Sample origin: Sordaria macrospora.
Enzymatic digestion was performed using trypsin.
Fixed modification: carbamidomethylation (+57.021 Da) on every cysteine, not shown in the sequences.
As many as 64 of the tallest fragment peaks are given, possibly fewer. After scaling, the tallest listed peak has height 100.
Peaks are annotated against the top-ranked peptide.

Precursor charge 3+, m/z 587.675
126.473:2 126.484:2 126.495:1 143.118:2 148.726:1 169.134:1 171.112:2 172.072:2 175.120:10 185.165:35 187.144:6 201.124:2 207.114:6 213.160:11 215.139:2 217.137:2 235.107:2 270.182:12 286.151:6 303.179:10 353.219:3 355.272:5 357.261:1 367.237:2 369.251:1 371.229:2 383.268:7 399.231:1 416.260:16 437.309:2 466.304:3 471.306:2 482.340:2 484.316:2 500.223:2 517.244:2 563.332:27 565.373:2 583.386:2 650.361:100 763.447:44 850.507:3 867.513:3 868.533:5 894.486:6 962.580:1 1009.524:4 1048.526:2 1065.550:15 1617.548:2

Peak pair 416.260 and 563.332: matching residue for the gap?
Gap of 147.072 observed, consistent with residue mass 147.068 for phenylalanine (F).

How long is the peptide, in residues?
Its length is 16 residues.

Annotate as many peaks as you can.
143.118  internal GL-CO
171.112  internal GL
172.072  internal GN
175.120  y1
185.165  a2
187.144  internal TL-CO
201.124  internal VT
207.114  internal SF-CO
213.160  b2
215.139  internal TL
235.107  internal SF
270.182  b3
286.151  y2-NH3
303.179  y2
355.272  a4
369.251  internal VGLV
371.229  internal GLVT
383.268  b4
399.231  y3-NH3
416.260  y3
482.340  b5
563.332  y4
565.373  b6-H2O
583.386  b6
650.361  y5
763.447  y6
850.507  b9-NH3
894.486  y7
1048.526  y9-NH3
1065.550  y9

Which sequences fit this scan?
LVGLVTLGNMLSFIQR 99%

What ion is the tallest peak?
The signal at m/z 650.361 corresponds to y5, namely the last 5 residues (SFIQR), charge 1+.

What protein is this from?
Cystathionine beta-synthase (SMACR_09602, A0A8S8ZJL7), residues 420 to 435.